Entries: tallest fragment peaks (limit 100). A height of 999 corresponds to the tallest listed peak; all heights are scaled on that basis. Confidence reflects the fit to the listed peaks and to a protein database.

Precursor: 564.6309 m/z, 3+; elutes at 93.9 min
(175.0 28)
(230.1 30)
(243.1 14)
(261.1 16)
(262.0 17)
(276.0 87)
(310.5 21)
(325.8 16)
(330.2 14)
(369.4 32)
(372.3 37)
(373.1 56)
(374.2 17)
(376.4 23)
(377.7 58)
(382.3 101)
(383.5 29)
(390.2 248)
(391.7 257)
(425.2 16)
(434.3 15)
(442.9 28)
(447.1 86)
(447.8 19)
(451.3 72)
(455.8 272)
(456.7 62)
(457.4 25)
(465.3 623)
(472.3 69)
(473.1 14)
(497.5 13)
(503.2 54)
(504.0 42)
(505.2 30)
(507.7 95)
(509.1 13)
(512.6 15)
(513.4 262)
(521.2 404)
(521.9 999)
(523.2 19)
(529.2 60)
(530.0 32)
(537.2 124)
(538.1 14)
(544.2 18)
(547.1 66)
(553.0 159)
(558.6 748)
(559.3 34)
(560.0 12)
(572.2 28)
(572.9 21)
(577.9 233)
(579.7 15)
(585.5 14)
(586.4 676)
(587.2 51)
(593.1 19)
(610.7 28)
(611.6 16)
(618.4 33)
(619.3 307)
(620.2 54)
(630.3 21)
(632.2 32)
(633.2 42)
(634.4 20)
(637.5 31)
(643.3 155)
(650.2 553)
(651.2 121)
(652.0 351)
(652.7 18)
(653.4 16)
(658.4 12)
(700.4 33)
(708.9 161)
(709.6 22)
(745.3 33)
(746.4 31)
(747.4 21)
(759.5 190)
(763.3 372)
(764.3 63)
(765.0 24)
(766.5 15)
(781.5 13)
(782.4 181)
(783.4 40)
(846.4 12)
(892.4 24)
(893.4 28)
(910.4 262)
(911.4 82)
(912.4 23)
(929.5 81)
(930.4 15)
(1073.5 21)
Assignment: K[+229.1629]NFYFLEMNTR
Certainty: 0.75
Not ruled out: [+229.1629]-KNFYFLEMNTR, probability 0.25
Same sequence; the site is what is uncertain.
Protein match: Propionyl-CoA carboxylase alpha chain, mitochondrial (PCCA, P05165)
Ion assignments (first sequence):
mz,ion
276.0,y2
390.2,y3
521.2,y4
650.2,y5
763.3,y6
382.3,y6++
910.4,y7
455.8,y7++
1073.5,y8
537.2,y8++
610.7,y9++
472.3,b2
619.3,b3
782.4,b4
391.7,b4++
929.5,b5
465.3,b5++
521.9,b6++
586.4,b7++
652.0,b8++
708.9,b9++
759.5,b10++
503.2,y4-H2O
632.2,y5-H2O
633.2,y5-NH3
745.3,y6-H2O
892.4,y7-H2O
643.3,b8-NH3++ or b8-H2O++
558.6,p-H2O+++
473.1,b2 M+1
620.2,b3 M+1
634.4,y5-NH3 M+1
651.2,y5 M+1
783.4,b4 M+1
911.4,y7 M+1
930.4,b5 M+1

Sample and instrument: Organism: Homo sapiens. Conditions of this sample: strain: SH-SY5Y; material: cell lysate; extract: streptavidin enrichment of probe-labelled proteins. Protein cleavage by trypsin. Note that the data were acquired on Orbitrap Fusion Lumos with CID fragmentation. Fragment tolerance: 0.5 m/z.